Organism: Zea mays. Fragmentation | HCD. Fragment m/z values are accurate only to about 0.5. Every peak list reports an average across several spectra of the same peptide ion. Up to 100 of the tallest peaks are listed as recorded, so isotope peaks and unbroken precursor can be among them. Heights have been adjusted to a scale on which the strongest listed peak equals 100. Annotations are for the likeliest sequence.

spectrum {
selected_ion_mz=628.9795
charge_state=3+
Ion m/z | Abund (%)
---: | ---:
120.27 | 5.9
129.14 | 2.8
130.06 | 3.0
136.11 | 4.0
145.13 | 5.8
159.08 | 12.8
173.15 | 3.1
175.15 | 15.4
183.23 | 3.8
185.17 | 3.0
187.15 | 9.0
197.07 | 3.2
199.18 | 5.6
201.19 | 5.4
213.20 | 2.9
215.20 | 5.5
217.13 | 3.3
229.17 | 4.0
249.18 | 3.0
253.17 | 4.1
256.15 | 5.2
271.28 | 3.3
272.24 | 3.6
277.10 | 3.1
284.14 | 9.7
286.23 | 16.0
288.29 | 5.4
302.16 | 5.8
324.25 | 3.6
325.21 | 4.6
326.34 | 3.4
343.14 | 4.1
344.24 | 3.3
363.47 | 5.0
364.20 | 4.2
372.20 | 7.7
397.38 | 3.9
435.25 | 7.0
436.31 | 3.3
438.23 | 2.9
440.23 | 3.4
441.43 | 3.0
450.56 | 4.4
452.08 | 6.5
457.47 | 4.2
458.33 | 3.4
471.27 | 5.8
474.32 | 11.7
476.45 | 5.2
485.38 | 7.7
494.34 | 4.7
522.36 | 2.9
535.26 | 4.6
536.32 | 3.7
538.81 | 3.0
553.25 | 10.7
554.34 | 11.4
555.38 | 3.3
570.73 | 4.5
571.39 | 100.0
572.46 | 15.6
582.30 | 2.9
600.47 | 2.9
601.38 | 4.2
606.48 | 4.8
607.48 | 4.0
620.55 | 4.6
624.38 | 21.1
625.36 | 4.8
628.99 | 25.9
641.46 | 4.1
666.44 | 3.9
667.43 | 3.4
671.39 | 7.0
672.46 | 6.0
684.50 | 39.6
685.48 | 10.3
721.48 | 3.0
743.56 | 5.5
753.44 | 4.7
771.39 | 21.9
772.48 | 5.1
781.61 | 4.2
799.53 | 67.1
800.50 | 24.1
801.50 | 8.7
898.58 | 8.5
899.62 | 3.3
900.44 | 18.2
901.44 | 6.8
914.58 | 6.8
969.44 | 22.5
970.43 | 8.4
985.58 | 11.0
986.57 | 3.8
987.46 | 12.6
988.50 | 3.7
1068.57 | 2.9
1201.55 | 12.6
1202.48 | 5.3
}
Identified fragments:
159.08,imm. W
173.15,b2
175.15,y1
284.14,b3-NH3
286.23,y4^2
288.29,y2
438.23,b4
474.32,y3
494.34,b9^2
553.25,b5
554.34,y4-NH3
555.38,y4-NH3 M+1
571.39,y4
572.46,y4 M+1
601.38,b11^2
624.38,b6
625.36,b6 M+1
684.50,y5
685.48,y5 M+1
771.39,b7
772.48,b7 M+1
799.53,y6
800.50,y6 M+1
898.58,y7
899.62,y7 M+1
900.44,b8
901.44,b8 M+1
969.44,b9-H2O
970.43,b9-H2O M+1
985.58,y8
986.57,y8 M+1
987.46,b9
988.50,b9 M+1
1201.55,b11
1202.48,b11 M+1
Call: TAQHDAFESVDLPWLR (0.99)
PTMs: none; Calculated monoisotopic mass: 1883.9166 Da; Intensity explained: 63%; Stretches of unproven order: T1-A2, Q3-H4